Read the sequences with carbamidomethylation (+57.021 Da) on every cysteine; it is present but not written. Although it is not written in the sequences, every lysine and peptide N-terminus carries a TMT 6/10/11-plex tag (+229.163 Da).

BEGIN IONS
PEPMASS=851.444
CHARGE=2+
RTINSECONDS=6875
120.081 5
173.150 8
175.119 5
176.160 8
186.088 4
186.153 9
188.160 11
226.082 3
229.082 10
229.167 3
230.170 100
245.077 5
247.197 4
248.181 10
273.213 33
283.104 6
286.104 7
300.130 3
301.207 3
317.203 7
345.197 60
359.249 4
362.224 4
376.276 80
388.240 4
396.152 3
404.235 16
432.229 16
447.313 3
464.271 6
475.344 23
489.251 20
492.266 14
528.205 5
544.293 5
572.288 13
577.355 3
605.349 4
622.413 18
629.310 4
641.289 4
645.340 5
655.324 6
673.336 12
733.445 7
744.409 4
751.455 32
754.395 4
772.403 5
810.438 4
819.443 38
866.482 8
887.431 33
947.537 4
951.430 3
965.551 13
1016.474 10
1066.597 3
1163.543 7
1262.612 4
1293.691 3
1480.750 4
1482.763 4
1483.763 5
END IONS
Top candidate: DSGM[+15.9949]TVDEFVK [0.99]
PTMs: oxidation on M4 | Molecular formula: C68[13C]8H122N14[15N]2O25S | Monoisotopic mass: 1700.8697 Da | Intensity explained: 71% | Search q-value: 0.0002 | Source protein: Elongation factor Ts, mitochondrial (EMIHUDRAFT_439791, R1FWF4) | Position in protein: 202-212 | Measured neutral mass: 1700.873 Da | Order taken from the database: none
Assigned peaks: imm F (120.08), intact tag (230.17), DE internal (245.08), a1 (317.20), b1 (345.20), y1-NH3 (359.25), y1 (376.28), a2 (404.24), b2 (432.23), y2 (475.34), b3 (489.25), b4-CH4SO (572.29), y3 (622.41), b5-CH4SO (673.34), y4-H2O (733.45), y4 (751.46), b6-CH4SO (772.40), parent-CH4SO++ (819.44), y5 (866.48), b7-CH4SO (887.43), y6-H2O (947.54), b7 (951.43), y6 (965.55), b8-CH4SO (1016.47), y7 (1066.60), b9-CH4SO (1163.54), b10-CH4SO (1262.61), y10-CH4SO (1293.69)

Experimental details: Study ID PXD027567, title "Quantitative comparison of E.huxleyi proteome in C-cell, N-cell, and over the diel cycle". Biological source: Emiliania huxleyi. Proteolysis was carried out with trypsin. Fragmentation by HCD; spectra measured on Q Exactive HF.